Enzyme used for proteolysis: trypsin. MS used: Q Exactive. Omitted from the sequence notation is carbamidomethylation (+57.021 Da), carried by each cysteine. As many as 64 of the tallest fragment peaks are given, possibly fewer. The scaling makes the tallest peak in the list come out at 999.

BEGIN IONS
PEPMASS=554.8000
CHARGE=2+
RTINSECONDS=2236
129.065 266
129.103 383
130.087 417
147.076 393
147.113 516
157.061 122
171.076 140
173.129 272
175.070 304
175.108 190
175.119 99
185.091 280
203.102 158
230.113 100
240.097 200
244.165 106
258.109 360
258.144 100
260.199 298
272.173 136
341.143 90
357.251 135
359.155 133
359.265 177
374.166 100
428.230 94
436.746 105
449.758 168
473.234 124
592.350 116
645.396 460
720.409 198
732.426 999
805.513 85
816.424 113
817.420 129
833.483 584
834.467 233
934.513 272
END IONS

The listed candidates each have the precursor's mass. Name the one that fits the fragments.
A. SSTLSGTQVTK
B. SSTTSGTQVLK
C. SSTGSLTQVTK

Choice B, SSTTSGTQVLK. b and y ion matches: 4 for A, 8 for B and 4 for C.

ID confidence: good
Labelled peaks: 732.426 y7; 833.483 y8; 147.113 y1; 645.396 y6; 130.087 y1-NH3; 147.076 a2; 129.103 y1-H2O; 258.109 b3-H2O; 175.070 b2; 260.199 y2; 185.091 int TT-H2O; 934.513 y9; 175.108 int TT-CO; 359.265 y3; 203.102 int TT; 359.155 b4-H2O; 157.061 b2-H2O; 230.113 int TQ; 374.166 int SGTQ